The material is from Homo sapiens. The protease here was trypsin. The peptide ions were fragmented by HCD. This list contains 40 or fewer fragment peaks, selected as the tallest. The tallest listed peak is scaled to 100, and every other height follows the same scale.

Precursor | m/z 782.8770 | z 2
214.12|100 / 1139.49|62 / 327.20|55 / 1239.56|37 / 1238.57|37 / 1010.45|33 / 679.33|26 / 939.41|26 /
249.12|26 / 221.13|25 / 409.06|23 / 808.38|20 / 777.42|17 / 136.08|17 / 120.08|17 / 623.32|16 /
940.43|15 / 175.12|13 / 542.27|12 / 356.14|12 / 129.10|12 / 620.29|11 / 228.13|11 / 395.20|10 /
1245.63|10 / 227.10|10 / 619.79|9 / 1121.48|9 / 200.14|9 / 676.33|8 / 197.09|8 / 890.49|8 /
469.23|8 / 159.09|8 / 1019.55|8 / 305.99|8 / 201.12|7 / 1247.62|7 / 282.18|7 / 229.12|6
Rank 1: VNIVEAMEHFGYR (90%)
Mods: none
Chemical formula: C70H105N19O20S
Calculated mass: 1563.7504 Da
Intensity explained: 71%
Observed mass: 1563.739 Da
Marked peaks:
| m/z | ion |
|---|---|
| 175.12 | y_1 +R |
| 395.20 | y_3 +GY |
| 542.27 | y_4 +F |
| 679.33 | y_5 +H |
| 808.38 | y_6 +E |
| 939.41 | y_7 +M |
| 1010.45 | y_8 +A |
| 1139.49 | y_9 +E |
| 1238.57 | y_10 +V |
| 619.79 | y_10 2+ |
| 676.33 | y_11 2+ +I |
| 214.12 | b_2 +VN |
| 327.20 | b_3 +I |
| 1121.48 | y_9-H2O |
| 197.09 | b_2-NH3 |
| 200.14 | internal NI-CO |
| 201.12 | internal VE-CO |
| 228.13 | internal NI |
| 229.12 | internal VE |
| 120.08 | imm F |
| 136.08 | imm Y |
| 620.29 | y_10 2+ M+1 |
| 1239.56 | y_10 M+1 |